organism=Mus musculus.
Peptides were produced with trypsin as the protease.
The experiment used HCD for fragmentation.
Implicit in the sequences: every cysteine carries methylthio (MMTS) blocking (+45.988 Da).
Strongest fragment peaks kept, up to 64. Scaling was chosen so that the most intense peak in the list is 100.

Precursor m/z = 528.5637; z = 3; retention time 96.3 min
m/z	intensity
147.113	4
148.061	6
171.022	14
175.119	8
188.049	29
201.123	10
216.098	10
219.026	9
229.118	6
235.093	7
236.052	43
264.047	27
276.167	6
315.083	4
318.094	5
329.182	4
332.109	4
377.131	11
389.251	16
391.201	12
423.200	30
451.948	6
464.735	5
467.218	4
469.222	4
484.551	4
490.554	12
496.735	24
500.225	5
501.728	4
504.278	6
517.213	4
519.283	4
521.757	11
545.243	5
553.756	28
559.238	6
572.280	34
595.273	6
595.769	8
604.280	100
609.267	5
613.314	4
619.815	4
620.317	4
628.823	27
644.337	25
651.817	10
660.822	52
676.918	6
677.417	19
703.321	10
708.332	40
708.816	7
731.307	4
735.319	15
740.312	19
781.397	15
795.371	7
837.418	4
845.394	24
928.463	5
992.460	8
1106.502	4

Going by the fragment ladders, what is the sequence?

Converting the precursor at m/z 528.5637 (3+) to neutral mass gives 1582.669 Da.

The y ladder begins at 19.018 (water plus a proton) and is read from the C-terminus:
y1 175.119: +156.101 = R
y2 276.167: +101.048 = T
y3 389.251: +113.084 = L/I
y4 504.278: +115.027 = D
y6 708.332: +204.054 = perhaps G + M(+15.99) (order unknown)
y7 845.394: +137.062 = H
y8 992.460: +147.066 = F
y9 1106.502: +114.042 = N
Going from the last y ion to the whole peptide (MH+): 477.17 = an open gap

b series read N-terminus first; origin at a proton (1.007):
b2 264.047: +263.040 = perhaps C(+45.99) + N (order unknown)
b3 377.131: +113.084 = L/I

Given the precursor mass, the b ion at 377.131 and the y ion at 1106.502 break bonds that are 101.05 apart: T

These singly charged ions give only part of the sequence: [263.040]LTNFH[204.054]DLTR. Any L could be I.

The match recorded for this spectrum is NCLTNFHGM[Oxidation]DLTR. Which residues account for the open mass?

- NC[Methylthio]: calculated 263.040, observed 263.040
- GM[Oxidation]: calculated 204.057, observed 204.054
The whole peptide comes to 1582.669 Da, against 1582.669 measured.

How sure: very high
Assigned peaks:
mz,ion
175.119,y1
201.123,internal-DL-CO
216.098,internal-TN
229.118,internal-DL
236.052,a2
264.047,b2
276.167,y2
329.182,internal-LTN
377.131,b3
389.251,y3
391.201,y7-CH4SO(2+)
423.200,y7(2+)
464.735,y8-CH4SO(2+)
496.735,y8(2+)
500.225,internal-TNFH
504.278,y4
521.757,y9-CH4SO(2+)
545.243,y9-NH3(2+)
553.756,y9(2+)
572.280,y10-CH4SO(2+)
595.273,y10-H2O(2+)
595.769,y10-NH3(2+)
604.280,y10(2+)
628.823,y11-CH4SO(2+)
644.337,y6-CH4SO
651.817,y11-H2O(2+)
660.822,y11(2+)
703.321,y12-CH4SO(2+)
708.332,y6
735.319,y12(2+)
781.397,y7-CH4SO
845.394,y7
928.463,y8-CH4SO
992.460,y8
1106.502,y9